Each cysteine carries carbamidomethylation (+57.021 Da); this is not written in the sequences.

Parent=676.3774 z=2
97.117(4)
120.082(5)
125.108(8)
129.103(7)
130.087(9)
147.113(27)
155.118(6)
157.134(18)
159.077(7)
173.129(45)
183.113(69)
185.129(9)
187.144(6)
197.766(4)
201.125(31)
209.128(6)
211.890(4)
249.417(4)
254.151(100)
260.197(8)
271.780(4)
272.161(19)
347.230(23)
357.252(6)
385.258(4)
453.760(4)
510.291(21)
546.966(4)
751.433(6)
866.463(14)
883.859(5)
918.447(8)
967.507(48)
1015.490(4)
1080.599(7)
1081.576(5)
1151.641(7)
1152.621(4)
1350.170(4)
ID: LSALTDQLYSLK [0.99]
Modifications: none
Mass error: +0.6 ppm
Bond coverage: 9 of 11
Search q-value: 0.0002
Species: Sordaria macrospora
Measured neutral mass: 1350.740 Da
Order taken from the database: L1-S2, Q7-L8
Peak labels: [(129.103, "y1-H2O+"), (130.087, "y1-NH3+"), (147.113, "y1+"), (157.134, "int. AL-CO"), (159.077, "int. SA"), (173.129, "a2+"), (183.113, "b2-H2O+"), (185.129, "int. AL"), (201.125, "b2+"), (254.151, "b3-H2O+"), (260.197, "y2+"), (272.161, "b3+"), (347.230, "y3+"), (510.291, "y4+"), (751.433, "y6+"), (866.463, "y7+"), (967.507, "y8+"), (1080.599, "y9+"), (1151.641, "y10+")]

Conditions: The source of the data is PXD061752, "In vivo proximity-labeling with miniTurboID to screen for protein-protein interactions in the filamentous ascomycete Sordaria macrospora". The biological source of the sample is Sordaria macrospora. Sample conditions: material: mycelium, biotin affinity-enriched proteins; medium: Biomalt maize medium. For digestion, trypsin was used. Spectra were acquired on Q Exactive HF. Processing: isotope clusters collapsed and converted to charge 1; other peaks left as measured.